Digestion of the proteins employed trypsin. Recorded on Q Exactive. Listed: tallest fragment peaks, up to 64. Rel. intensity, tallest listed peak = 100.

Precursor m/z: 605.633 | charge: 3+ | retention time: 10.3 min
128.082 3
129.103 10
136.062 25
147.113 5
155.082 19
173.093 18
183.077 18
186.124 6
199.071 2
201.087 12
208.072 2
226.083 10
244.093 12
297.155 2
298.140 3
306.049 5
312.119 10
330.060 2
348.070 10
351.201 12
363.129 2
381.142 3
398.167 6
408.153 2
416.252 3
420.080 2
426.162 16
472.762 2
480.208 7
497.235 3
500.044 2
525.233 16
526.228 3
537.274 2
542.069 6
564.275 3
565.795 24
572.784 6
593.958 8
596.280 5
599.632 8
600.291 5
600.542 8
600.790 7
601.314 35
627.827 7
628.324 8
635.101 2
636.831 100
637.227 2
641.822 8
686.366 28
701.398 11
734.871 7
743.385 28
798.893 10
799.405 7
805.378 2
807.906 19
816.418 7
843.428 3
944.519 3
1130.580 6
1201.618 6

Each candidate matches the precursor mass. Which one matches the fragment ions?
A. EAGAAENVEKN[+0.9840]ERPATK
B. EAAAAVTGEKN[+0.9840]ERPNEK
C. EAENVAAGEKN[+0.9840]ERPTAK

C
The matched b and y ions number 11 for A, 7 for B and 17 for C.

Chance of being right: 99%
Peak assignments: y1 147.113 | y4 416.252 | y6 701.398 | y6++ 351.201 | y7 816.418 | y8 944.519 | y8++ 472.762 | y10 1130.580 | y10++ 565.795 | y11 1201.618 | y11++ 601.314 | y12++ 636.831 | y13++ 686.366 | y14++ 743.385 | y15++ 807.906 | y16++ 843.428 | b2 201.087 | y1-H2O 129.103 | y12-H2O++ 627.827 | y12-NH3++ 628.324 | y14-NH3++ 734.871 | b2-H2O 183.077 | b3-H2O 312.119 | b4-H2O 426.162 | b5-H2O 525.233 | a2 173.093 | prec-H2O+++ 599.632 | EN-H2O internal 226.083 | EN internal 244.093 | b5-H2O iso1 526.228